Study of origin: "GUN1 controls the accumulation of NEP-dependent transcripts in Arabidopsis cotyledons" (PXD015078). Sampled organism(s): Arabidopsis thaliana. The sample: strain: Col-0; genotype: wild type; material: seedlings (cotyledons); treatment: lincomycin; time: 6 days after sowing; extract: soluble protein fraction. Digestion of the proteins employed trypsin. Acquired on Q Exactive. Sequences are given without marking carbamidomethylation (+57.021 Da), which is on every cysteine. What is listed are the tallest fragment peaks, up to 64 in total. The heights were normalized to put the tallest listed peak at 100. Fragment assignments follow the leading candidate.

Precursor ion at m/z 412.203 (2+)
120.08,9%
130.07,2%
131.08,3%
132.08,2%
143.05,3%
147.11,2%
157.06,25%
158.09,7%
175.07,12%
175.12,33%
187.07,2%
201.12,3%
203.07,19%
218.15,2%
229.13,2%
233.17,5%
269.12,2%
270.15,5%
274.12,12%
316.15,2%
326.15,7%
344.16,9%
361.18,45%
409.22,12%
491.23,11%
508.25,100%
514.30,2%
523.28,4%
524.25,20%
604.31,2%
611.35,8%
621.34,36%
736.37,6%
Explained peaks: 508.25 is y4; 361.18 is y3; 621.34 is y5; 175.12 is y1; 203.07 is b2; 175.07 is a2; 491.23 is y4-NH3; 344.16 is y3-NH3; 120.08 is immonium F; 158.09 is y1-NH3; 736.37 is y6; 604.31 is y5-NH3; 316.15 is b3; 187.07 is internal GE
Plausible peptides:
- SDIFGER | 99%
Calculated monoisotopic mass: 822.3872 Da
Matched intensity: 71%
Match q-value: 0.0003
Source protein: Ketol-acid reductoisomerase, chloroplastic (At3g58610, Q05758)
Position in protein: 308-314
Organism: Arabidopsis thaliana
Precursor neutral mass: 822.391 Da